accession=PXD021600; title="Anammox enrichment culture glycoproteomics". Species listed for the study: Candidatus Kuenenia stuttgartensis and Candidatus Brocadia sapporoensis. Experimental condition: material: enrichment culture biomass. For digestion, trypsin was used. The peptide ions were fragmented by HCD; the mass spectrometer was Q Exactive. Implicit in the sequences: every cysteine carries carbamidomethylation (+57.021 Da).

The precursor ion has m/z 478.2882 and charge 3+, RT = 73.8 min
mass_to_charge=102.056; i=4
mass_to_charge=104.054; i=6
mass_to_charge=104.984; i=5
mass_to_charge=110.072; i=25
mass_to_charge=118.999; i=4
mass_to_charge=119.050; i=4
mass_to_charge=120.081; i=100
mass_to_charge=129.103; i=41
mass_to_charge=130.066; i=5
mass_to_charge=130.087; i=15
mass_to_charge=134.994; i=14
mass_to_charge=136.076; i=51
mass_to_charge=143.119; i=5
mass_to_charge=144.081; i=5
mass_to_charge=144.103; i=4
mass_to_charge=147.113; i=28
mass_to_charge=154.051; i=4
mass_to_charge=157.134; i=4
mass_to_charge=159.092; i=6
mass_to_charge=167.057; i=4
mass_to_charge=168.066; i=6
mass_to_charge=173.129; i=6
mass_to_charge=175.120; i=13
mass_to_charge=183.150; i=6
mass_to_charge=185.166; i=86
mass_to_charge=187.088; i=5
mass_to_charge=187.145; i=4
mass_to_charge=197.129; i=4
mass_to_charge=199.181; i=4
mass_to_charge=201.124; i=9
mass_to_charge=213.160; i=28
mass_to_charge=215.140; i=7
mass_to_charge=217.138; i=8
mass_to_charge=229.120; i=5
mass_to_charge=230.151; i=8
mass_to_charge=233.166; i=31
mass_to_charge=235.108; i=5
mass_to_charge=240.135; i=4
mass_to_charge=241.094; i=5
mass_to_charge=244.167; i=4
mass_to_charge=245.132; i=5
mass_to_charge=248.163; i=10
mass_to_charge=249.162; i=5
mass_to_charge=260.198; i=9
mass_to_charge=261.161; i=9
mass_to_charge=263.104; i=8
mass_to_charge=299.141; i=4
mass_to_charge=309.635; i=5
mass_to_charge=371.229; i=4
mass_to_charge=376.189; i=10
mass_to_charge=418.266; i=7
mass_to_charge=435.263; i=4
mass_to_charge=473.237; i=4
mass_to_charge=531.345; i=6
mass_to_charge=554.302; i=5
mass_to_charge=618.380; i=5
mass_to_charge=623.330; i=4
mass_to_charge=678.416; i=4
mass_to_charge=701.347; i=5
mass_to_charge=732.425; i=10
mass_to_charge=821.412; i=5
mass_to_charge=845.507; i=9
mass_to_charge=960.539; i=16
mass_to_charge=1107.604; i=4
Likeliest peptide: IVLFDLNTKELK [0.99]
Chemical formula: C67H113N15O19 | Precursor error: +6.3 ppm | Matched intensity: 62% | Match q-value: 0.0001 | Protein: Hydrazine synthase subunit alpha (kuste2861, Q1Q0T2) | Location: 86-97 | Protein's organism: Kuenenia stuttgartiensis | Stretches of unproven order: I1-V2, T8-E10
Peak assignments: y1 = 147.113, y2 = 260.198, y5 = 618.380, y6 = 732.425, y7 = 845.507, y8 = 960.539, y9 = 1107.604, y9(2+) = 554.302, b2 = 213.160, y1-H2O = 129.103, y1-NH3 = 130.087, y3-H2O = 371.229, a2 = 185.166, internal DL-CO = 201.124, internal DL = 229.120, internal TK = 230.151, internal LF-CO = 233.166, internal FD-CO = 235.108, internal LF = 261.161, internal FD = 263.104, internal LFD = 376.189, internal NTKE = 473.237, E immonium = 102.056, F immonium = 120.081